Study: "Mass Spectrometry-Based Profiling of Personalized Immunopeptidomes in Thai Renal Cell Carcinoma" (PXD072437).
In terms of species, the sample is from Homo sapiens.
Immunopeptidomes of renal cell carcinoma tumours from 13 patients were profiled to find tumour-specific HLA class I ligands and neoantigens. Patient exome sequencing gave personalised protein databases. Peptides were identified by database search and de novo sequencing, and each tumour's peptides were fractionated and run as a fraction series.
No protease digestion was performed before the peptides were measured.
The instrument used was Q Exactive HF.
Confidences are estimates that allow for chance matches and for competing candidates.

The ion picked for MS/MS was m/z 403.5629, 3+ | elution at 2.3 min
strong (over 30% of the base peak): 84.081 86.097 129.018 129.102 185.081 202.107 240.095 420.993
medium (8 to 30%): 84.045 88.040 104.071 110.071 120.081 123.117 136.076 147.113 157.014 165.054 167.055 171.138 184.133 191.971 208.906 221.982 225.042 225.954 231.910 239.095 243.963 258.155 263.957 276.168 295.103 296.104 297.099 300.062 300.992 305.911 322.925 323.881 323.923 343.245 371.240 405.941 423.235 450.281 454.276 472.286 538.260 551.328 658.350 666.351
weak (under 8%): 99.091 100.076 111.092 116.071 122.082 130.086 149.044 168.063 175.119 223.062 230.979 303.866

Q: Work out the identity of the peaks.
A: y1 147.113, y3 450.281, y4 551.328, y4++ 276.168, y5 666.351, b2 258.155, b3 371.240, b4 472.286, b6 658.350, y1-H2O 129.102, y1-NH3 130.086, b4-H2O 454.276, a3 343.245, immonium K-NH3 84.081, immonium L/I 86.097, immonium D 88.040, immonium F 120.081

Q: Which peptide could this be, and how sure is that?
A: {"RTITADTFRK": "99%"}

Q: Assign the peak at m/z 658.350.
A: You are looking at b6 at m/z 658.350, which corresponds to the first 6 residues (RTITAD), charge 1+.

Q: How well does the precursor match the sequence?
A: Calc. m/z 403.5630, error -0.4 ppm.

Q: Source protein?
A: Erythropoietin (EPO, P01588), residues 158 to 167.

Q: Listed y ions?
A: y1, y3, y4 and y5.